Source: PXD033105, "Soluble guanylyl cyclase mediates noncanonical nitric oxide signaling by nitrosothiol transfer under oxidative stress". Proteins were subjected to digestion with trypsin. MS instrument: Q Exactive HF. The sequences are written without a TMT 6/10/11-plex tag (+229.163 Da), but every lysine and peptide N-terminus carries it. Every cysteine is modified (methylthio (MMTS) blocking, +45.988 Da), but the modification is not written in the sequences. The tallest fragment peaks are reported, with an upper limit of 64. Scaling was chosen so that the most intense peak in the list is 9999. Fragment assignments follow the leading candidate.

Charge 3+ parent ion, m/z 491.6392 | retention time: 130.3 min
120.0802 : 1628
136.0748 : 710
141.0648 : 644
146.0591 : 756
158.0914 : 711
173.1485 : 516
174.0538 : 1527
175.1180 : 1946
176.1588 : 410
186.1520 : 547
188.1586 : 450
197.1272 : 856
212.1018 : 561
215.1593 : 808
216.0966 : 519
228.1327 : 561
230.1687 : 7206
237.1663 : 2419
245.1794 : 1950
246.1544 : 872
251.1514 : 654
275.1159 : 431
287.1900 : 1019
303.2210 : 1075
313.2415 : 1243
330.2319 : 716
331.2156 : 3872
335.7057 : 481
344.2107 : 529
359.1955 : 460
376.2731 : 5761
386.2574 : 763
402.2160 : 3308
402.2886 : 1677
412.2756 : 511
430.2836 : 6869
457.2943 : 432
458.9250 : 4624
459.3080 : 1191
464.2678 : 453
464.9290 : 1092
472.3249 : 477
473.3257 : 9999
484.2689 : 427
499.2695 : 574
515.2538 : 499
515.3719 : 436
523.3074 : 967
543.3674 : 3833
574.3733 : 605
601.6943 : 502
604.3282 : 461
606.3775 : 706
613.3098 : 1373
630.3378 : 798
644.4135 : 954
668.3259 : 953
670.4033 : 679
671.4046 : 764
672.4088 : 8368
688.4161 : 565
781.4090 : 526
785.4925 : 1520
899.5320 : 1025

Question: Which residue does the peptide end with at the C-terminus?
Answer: It is lysine (K).

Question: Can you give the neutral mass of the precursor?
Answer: (m/z − 1.00728) × 3 = 1471.896 Da.

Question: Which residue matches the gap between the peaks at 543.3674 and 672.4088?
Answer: The gap is 129.0414, which matches glutamate (E), residue mass 129.0426.

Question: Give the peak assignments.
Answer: 376.2731 y1; 473.3257 y2; 237.1663 y2++; 574.3733 y3; 688.4161 y4; 331.2156 b1; 430.2836 b2; 543.3674 b3; 672.4088 b4; 785.4925 b5; 899.5320 b6; 670.4033 y4-H2O; 335.7057 y4-H2O++; 412.2756 b2-H2O; 303.2210 a1; 402.2886 a2; 515.3719 a3; 644.4135 a4; 216.0966 int. NT; 228.1327 int. IN; 230.1687 whole tag

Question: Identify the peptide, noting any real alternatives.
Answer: TVIEINTPK - 99%

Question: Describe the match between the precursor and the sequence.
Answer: The m/z calculates to 491.6411, so the error is -3.9 ppm.

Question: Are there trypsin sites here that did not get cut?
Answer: No missed cleavages.

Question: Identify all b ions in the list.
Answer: b1, b2, b3, b4, b5 and b6.